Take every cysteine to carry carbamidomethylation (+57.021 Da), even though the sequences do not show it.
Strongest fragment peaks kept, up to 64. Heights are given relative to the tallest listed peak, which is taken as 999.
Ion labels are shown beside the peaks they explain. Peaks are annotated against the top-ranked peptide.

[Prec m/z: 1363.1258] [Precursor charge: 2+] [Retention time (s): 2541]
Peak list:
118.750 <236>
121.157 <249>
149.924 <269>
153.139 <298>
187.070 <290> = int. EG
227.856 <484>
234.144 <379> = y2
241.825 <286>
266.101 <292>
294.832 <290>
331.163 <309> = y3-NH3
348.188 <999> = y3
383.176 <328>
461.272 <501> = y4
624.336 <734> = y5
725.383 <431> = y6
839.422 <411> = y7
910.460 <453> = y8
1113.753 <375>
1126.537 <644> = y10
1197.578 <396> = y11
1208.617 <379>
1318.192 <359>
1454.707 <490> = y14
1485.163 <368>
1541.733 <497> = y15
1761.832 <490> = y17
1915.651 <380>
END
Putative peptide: GGVEGSFGSWGYSGSLASEANTYLNSK
How sure: 0.90
Elemental formula: C119H173N31O43
Monoisotopic mass: 2724.2304 Da
Precursor mass error: +2.5 ppm
Intensity explained: 60%
Bond coverage: 12 of 26
Observed mass: 2724.237 Da

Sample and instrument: The protease used was trypsin. What were the spectra measured on? Q Exactive.